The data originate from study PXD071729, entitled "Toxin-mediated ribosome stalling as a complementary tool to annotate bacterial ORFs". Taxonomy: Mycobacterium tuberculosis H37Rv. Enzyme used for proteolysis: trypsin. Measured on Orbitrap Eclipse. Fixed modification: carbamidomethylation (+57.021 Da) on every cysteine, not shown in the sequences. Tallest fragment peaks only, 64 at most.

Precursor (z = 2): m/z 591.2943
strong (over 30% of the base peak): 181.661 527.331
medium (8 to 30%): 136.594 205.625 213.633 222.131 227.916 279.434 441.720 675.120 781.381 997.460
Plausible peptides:
* LADTYEGREK (confidence 90%)
Modifications: none
Elemental formula: C50H80N14O19
Calculated mass: 1180.5724 Da
Explained intensity: 20%
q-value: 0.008
Protein: Polyribonucleotide nucleotidyltransferase (pnp, P9WI57)
Position in protein: 313-322
Organism: Mycobacterium tuberculosis
Observed mass: 1180.574 Da
Order taken from the database: L1-A2, Y5-K10
Peak identities: y6 = 781.381; y7++ = 441.720; y8 = 997.460